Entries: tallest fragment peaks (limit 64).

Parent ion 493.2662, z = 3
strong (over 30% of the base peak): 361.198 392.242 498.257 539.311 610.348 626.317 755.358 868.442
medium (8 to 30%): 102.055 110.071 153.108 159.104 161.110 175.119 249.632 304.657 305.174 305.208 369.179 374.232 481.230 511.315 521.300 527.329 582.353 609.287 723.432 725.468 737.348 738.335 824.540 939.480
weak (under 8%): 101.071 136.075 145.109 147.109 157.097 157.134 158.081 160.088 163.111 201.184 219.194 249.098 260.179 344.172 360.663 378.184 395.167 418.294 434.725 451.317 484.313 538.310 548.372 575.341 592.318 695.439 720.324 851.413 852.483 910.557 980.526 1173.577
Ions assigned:
175.119 y1
361.198 y2
498.257 y3
249.632 y3++
626.317 y4
755.358 y5
378.184 y5++
868.442 y6
434.725 y6++
939.480 y7
392.242 b1
539.311 b2
610.348 b3
723.432 b4
852.483 b5
980.526 b6
344.172 y2-NH3
481.230 y3-NH3
609.287 y4-NH3
737.348 y5-H2O
738.335 y5-NH3
369.179 y5-H2O++
851.413 y6-NH3
521.300 b2-H2O
511.315 a2
582.353 a3
695.439 a4
395.167 internal EQH
101.071 imm(Q)
102.055 imm(E)
110.071 imm(H)
Ranking:
1) (itraq8)-SFAIEQHWR, probability 0.99
Precursor error: -0.9 ppm | Explained intensity: 74% | Bonds covered: 8 of 8 | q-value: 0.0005 | Protein's organism: Phaeodactylum tricornutum | Observed mass: 1476.777 Da

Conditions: The sample was obtained from Phaeodactylum tricornutum. Experimental condition: material: cells. The digesting enzyme was trypsin. Measured on LTQ Orbitrap Velos.